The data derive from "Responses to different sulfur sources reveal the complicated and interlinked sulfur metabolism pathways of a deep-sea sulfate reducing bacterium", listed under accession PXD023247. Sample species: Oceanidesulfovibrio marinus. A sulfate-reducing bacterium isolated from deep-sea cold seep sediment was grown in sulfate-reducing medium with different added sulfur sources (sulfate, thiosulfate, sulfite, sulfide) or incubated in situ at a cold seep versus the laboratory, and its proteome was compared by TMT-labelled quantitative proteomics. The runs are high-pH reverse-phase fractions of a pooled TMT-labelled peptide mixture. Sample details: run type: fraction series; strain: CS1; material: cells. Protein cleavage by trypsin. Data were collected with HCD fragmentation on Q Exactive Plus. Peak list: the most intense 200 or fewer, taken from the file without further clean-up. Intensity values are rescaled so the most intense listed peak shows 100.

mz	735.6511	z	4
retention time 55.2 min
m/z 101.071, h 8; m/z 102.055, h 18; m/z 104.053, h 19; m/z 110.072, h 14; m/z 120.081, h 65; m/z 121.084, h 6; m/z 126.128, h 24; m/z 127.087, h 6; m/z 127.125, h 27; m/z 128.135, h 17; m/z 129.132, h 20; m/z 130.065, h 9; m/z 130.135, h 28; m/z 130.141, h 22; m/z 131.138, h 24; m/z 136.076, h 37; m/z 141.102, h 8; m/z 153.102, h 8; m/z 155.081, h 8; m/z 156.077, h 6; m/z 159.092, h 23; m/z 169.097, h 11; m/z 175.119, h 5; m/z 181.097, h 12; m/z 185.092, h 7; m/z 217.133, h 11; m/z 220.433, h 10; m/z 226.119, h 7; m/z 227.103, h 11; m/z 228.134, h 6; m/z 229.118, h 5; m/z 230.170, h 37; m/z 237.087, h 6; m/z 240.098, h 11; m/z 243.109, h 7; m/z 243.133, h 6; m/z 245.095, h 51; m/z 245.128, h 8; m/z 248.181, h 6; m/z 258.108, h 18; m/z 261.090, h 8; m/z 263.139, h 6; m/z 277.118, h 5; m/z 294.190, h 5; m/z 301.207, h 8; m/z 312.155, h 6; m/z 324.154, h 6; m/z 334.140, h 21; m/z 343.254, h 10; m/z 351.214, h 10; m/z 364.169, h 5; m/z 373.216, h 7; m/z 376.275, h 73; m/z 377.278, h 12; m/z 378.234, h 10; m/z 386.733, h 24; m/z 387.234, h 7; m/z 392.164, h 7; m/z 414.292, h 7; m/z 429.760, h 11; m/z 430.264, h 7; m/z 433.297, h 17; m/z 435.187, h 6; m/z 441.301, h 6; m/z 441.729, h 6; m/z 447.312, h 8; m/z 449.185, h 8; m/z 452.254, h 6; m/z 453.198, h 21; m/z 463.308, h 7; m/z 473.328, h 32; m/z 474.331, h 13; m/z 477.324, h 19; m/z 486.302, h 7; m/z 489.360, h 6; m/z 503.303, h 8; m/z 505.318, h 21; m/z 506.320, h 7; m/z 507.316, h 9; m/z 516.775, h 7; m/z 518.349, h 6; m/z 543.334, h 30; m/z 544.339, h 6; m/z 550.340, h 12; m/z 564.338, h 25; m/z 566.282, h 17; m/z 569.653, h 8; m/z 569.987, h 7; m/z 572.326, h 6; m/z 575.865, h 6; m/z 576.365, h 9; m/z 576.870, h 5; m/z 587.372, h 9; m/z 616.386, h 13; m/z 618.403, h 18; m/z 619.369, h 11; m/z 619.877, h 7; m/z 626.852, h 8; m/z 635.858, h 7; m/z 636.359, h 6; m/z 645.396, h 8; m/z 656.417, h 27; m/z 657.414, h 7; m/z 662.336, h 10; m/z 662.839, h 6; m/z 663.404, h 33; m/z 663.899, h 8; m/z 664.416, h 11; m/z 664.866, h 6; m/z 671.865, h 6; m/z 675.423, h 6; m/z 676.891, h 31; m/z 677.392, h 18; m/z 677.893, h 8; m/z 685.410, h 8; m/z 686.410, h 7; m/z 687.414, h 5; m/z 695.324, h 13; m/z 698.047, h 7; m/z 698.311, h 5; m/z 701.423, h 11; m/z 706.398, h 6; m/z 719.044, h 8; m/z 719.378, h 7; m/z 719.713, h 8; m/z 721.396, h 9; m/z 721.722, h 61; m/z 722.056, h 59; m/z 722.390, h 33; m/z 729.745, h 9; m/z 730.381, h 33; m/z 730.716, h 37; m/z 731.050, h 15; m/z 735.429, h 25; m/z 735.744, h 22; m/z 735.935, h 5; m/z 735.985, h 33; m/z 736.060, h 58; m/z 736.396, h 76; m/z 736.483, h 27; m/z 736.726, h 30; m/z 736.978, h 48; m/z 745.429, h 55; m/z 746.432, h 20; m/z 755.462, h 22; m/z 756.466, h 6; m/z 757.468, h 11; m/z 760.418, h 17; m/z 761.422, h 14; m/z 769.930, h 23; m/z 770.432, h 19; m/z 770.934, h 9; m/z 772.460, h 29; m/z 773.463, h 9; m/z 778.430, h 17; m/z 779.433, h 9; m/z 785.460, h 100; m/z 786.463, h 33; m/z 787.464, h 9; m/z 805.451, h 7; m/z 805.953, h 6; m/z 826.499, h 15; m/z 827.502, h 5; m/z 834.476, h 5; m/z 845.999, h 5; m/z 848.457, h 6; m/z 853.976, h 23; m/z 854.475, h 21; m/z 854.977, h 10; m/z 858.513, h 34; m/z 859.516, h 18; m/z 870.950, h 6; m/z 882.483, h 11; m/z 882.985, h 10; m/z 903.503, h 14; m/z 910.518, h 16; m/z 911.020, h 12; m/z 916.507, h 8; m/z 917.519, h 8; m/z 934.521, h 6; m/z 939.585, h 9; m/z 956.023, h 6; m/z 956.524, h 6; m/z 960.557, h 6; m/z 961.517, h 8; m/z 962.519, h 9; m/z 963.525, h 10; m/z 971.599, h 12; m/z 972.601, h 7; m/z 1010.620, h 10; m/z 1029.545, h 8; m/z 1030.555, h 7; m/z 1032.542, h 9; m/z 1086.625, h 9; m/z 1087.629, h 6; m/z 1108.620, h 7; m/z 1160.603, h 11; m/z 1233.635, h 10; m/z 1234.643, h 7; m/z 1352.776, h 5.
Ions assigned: [(376.275, "y1 +K[TMT6plex]"), (505.318, "y2 +E"), (618.403, "y3 +L"), (755.462, "y4 +H"), (378.234, "y4++"), (826.499, "y5 +A"), (939.585, "y6 +L"), (1010.620, "y7 +A"), (1352.776, "y10 +N[Deamidated]NL"), (676.891, "y10++"), (769.930, "y11++ +W"), (805.451, "y12++ +A"), (853.976, "y13++ +P"), (569.653, "y13+++"), (882.483, "y14++ +G"), (956.023, "y15++ +F"), (719.044, "y17+++ +PM[Oxidation]"), (301.207, "b1 +[TMT6plex]-A"), (414.292, "b2 +L"), (543.334, "b3 +E"), (656.417, "b4 +I"), (785.460, "b5 +E"), (1029.545, "b7 +PM[Oxidation]"), (1233.635, "b9 +FG"), (757.468, "a5"), (226.119, "internal GPA"), (392.164, "internal PM[Oxidation]F"), (449.185, "internal PM[Oxidation]FG"), (102.055, "E immonium"), (104.053, "M immonium"), (110.072, "H immonium"), (120.081, "F immonium"), (159.092, "W immonium"), (230.170, "tag ion"), (126.128, "tag reporter"), (127.125, "tag reporter"), (128.135, "tag reporter"), (129.132, "tag reporter"), (130.135, "tag reporter"), (130.141, "tag reporter"), (131.138, "tag reporter"), (121.084, "F immonium 13C"), (377.278, "y1 13C"), (506.320, "y2 13C"), (544.339, "b3 13C"), (569.987, "y13+++ 13C"), (657.414, "b4 13C"), (677.392, "y10++ 13C"), (677.893, "y10++ 13C2"), (719.378, "y17+++ 13C"), (719.713, "y17+++ 13C2"), (756.466, "y4 13C"), (770.432, "y11++ 13C"), (770.934, "y11++ 13C2"), (786.463, "b5 13C"), (787.464, "b5 13C2"), (805.953, "y12++ 13C"), (827.502, "y5 13C"), (854.475, "y13++ 13C"), (854.977, "y13++ 13C2"), (882.985, "y14++ 13C"), (956.524, "y15++ 13C"), (1030.555, "b7 13C"), (1234.643, "b9 13C")]
Best match: [TMT6plex]-ALEIEPM[Oxidation]FGPAWN[Deamidated]NLALAHLEK[TMT6plex] (prob. 65%); or [TMT6plex]-ALEIEPM[Oxidation]FGPAWNN[Deamidated]LALAHLEK[TMT6plex] (prob. 30%)
Too few site-determining ions to place the modification firmly.
Protein match: Tetratricopeptide repeat protein (DQK91_19610, A0A6P1ZFD9); Species: Oceanidesulfovibrio marinus